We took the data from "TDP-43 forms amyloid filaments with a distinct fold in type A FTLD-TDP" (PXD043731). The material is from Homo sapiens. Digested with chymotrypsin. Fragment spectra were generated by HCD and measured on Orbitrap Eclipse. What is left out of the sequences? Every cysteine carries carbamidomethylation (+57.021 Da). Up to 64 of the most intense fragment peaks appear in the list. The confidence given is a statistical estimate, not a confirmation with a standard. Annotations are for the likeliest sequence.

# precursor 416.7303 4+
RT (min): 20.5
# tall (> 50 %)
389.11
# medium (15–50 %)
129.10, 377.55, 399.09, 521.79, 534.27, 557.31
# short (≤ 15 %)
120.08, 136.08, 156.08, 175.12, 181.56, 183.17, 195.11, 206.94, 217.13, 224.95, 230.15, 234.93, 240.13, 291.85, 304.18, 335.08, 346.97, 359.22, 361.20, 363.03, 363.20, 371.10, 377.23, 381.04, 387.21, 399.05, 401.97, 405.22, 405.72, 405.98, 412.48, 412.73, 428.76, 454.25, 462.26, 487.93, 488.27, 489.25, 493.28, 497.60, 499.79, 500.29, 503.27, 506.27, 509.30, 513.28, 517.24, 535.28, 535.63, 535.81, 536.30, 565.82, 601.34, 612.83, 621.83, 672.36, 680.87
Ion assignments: y1 at 175.12, y3 at 363.20, y4 at 462.26, y6++ at 359.22, y7+++ at 291.85, y10++ at 565.82, y10+++ at 377.55, y12++ at 680.87, y12+++ at 454.25, y13+++ at 503.27, b2 at 304.18, b3 at 405.22, b4 at 534.27, y5-NH3 at 601.34, y7-NH3++ at 428.76, y8-NH3++ at 493.28, y9-NH3++ at 521.79, y10-NH3++ at 557.31, y11-NH3++ at 621.83, y12-NH3++ at 672.36, b3-H2O at 387.21, b4-NH3 at 517.24, a3 at 377.23, a4 at 506.27, precursor-NH3++++ at 412.48, imm. F at 120.08, precursor-NH3++++ isotope at 412.73
Potential peptides:
- RFTEAGERVRVSTR (high, 99%)
Cleavages seen: 9 of 13
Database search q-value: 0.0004
From protein: Large ribosomal subunit protein uL24m (MRPL24, Q96A35)
Position in protein: 136-149
Organism: Homo sapiens
Observed mass: 1662.892 Da
Order taken from the database: A5-E7, V9-R10, S12-T13